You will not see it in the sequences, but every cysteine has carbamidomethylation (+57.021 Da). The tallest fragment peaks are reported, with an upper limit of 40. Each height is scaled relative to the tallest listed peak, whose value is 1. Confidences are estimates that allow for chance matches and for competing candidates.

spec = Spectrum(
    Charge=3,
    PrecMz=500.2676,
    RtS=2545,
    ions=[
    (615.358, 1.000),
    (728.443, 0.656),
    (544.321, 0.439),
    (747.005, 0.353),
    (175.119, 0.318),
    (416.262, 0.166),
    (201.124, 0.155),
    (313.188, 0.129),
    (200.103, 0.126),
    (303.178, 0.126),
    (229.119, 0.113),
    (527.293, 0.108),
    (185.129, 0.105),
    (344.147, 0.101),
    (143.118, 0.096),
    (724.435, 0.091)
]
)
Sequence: VEDEQGIIAQLQR
Confidence: firm, 99%
Molecular formula: C63H107N19O23
Bonds covered: 8 of 12
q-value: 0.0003
Observed mass: 1497.781 Da
Order not shown by the fragments: V1-E2, E4-I7
Identified fragments: y1 175.119; internal-IA 185.129; internal-AQ 200.103; a2 201.124; b2 229.119; y2 303.178; internal-IAQ 313.188; b3 344.147; y3 416.262; y4-NH3 527.293; y4 544.321; y5 615.358; y6 728.443

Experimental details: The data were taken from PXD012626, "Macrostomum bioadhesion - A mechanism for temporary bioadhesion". Source species: Macrostomum lignano. Experimental condition: strain: DV1; material: tail tissue; extract: deglycosylated. Digestion was done with trypsin. Mass spectrometer Q Exactive, fragmentation HCD.